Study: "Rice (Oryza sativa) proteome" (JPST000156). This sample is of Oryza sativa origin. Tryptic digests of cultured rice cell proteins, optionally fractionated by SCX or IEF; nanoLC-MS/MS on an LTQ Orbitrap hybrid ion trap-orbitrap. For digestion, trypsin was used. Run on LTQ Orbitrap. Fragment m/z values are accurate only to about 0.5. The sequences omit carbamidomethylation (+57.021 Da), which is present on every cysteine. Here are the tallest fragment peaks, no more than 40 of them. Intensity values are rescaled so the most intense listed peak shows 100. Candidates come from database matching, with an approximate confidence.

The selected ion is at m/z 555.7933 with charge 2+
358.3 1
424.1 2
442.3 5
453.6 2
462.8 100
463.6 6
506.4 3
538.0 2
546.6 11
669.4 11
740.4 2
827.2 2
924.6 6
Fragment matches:
- y3, 358.3
- y6, 669.4
- y7, 740.4
- y9, 924.6
- y9^2, 462.8
- y10^2, 506.4
- b5, 442.3
- precursor-H2O^2, 546.6
Potential peptides:
* VSPSAPVDNPK, probability 0.99
Chemical formula: C48H79N13O17 | Calculated monoisotopic mass: 1109.5717 Da | Mass error: +0.3 ppm | Matched intensity: 91% | Bond coverage: 5 of 10 | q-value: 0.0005